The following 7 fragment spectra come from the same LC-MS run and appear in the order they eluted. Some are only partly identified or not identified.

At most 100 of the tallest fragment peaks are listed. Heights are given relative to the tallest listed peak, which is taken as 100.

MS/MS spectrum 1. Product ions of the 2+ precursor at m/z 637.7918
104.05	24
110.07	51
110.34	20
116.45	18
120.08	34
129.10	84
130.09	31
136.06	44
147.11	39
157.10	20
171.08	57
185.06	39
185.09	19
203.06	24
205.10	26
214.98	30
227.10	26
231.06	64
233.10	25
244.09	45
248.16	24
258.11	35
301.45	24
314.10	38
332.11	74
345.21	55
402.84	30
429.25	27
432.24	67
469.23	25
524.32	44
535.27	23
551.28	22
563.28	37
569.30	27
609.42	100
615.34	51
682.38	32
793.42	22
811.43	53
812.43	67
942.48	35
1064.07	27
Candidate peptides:
* DDTMELHSPTK as its M+1 isotope	high, 99%
Cleavages seen: 9 of 10
Explained peaks: y1 (147.11), y2 (248.16), y3 (345.21), y4 (432.24), y5 (569.30), y6 (682.38), y7 (811.43), y8 (942.48), b2 (231.06), b3 (332.11), y1-18 (129.10), y1-17 (130.09), y5-18 (551.28), y7-18 (793.42), b3-18 (314.10), a2 (203.06), int(SP-28) (157.10), int(SP) (185.09), int(TM-28) (205.10), int(TM) (233.10), imm M (104.05), imm H (110.07)

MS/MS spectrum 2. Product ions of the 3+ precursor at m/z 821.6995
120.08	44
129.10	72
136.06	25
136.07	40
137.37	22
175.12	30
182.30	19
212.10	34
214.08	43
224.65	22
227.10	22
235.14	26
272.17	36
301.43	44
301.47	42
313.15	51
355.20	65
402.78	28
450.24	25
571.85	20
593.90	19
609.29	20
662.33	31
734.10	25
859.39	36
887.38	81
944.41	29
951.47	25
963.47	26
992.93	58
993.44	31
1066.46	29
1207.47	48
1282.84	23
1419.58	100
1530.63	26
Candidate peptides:
* GSSVFPNPEKPDGEDEDVQMER as its M+1 isotope	fairly high, 90%
Cleavages seen: 8 of 21
Explained peaks: y1 (175.12), y5 (662.33), y10 (1207.47), y12 (1419.58), y15^2 (887.38), y16^2 (944.41), y17^2 (992.93), y18^2 (1066.46), y13-17 (1530.63), b3-18 (214.08), b4-18 (313.15), int(PN) (212.10), int(PE) (227.10), int(PEK) (355.20), imm F (120.08)

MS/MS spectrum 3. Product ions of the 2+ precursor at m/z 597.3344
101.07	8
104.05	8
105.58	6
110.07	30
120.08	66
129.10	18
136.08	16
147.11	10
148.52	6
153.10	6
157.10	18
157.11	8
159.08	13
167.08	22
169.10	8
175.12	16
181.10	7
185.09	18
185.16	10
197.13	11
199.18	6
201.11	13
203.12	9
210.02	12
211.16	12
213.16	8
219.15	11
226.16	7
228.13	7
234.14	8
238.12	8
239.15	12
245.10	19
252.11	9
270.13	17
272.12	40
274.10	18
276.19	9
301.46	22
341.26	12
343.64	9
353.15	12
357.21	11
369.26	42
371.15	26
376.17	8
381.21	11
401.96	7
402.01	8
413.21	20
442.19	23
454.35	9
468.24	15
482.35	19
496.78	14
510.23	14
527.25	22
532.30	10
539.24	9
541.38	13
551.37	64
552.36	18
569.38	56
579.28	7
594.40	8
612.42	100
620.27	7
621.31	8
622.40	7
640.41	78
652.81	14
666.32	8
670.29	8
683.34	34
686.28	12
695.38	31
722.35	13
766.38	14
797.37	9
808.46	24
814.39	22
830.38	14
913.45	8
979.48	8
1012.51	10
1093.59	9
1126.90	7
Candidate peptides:
* VGDLLVQSFSK as its M+1 isotope	high, 99%
Cleavages seen: 9 of 10
Explained peaks: y1 (147.11), y2 (234.14), y3 (381.21), y4 (468.24), y6 (695.38), y7 (808.46), y10 (1093.59), b2 (157.10), b3 (272.12), y5-17 (579.28), a2 (129.10), imm Q (101.07), imm F (120.08)

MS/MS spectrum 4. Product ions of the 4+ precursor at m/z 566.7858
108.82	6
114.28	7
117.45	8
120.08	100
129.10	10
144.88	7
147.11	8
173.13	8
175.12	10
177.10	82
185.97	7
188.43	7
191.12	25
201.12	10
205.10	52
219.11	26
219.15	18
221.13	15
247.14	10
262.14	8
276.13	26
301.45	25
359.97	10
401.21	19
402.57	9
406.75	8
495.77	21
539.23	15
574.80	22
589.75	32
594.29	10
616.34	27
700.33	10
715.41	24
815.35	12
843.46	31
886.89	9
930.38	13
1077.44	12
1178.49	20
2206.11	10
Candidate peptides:
* ILHDDC(cam)TFLSAFGAVSKPER as its M+1 isotope	fairly high, 90%
Cleavages seen: 8 of 19
Explained peaks: y1 (175.12), y3 (401.21), y5 (616.34), y6 (715.41), y8 (843.46), y9^2 (495.77), y11^2 (574.80), b5 (594.29), int(AFG) (276.13), imm F (120.08)

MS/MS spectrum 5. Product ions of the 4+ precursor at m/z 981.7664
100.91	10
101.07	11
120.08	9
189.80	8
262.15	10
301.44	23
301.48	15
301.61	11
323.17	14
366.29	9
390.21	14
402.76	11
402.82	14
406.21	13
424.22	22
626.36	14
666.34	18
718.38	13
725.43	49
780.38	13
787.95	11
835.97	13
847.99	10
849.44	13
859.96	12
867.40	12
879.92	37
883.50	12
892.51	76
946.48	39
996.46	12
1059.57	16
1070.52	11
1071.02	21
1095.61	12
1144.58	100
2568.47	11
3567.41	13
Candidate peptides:
* RVEIQVPKPAEAPASPIPPQTLENSEPTPMSQLQSR as its M+1 isotope	medium, 75%
* RVEIQVPKPAEAPASPIPPQTLEN(deam)SEPTPMSQLQSR	very low, 10%
* none of these	very low, 15%
A deamidated peptide is hard to tell from a heavier isotope of the unmodified one.
Explained peaks, assuming the first: y2 (262.15), y3 (390.21), y6 (718.38), y7 (849.44), y8 (946.48), y10 (1144.58), y19^2 (1070.52), b5 (626.36), b6 (725.43), b16^2 (835.97), b17^2 (892.51), b2-17^2 (120.08), b17-18^2 (883.50), b21-17^2 (1095.61), int(PPQ) (323.17), int(PPQT) (424.22), int(PPQTLE) (666.34), imm Q (101.07), y19^2 iso1 (1071.02)

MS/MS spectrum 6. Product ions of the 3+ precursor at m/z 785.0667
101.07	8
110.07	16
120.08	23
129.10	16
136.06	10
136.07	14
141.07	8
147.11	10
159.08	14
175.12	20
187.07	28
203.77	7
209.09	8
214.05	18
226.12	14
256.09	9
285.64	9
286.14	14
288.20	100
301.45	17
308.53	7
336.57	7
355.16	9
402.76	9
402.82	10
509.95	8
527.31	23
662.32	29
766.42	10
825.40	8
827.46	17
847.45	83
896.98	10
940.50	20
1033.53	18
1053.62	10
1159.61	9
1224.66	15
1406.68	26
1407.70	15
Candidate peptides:
* GEVDASVPELEGDLRGPQVDIR as its M+2 isotope	fairly high, 90%
Cleavages seen: 8 of 21
Explained peaks: y1 (175.12), y2 (288.20), y9 (1053.62), y9^2 (527.31), y15^2 (847.45), y16^2 (896.98), y17^2 (940.50), y19^2 (1033.53), b2 (187.07), b3 (286.14), y7-18 (766.42), a2 (159.08), int(PQ) (226.12), imm Q (101.07)

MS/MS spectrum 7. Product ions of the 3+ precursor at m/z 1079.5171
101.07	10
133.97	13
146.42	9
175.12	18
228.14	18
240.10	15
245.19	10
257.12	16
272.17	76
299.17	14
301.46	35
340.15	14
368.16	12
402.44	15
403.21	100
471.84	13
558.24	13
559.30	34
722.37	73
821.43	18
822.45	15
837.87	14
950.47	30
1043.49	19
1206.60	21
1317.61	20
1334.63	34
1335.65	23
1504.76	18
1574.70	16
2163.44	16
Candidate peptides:
* VAEDLESEGLMAEEVQAVQQQEVYGVMPR as its M+2 isotope	fairly high, 90%
Cleavages seen: 10 of 28
Species: Sus scrofa
Explained peaks: y1 (175.12), y2 (272.17), y3 (403.21), y5 (559.30), y6 (722.37), y7 (821.43), y8 (950.47), y10 (1206.60), y13 (1504.76), b10 (1043.49), y11-17 (1317.61), int(VQ) (228.14), int(QQ) (257.12), int(VQA) (299.17), imm Q (101.07)

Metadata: Organism: Sus scrofa domesticus. The protein sample was treated with trypsin for digestion. These are HCD spectra acquired on Q Exactive HF.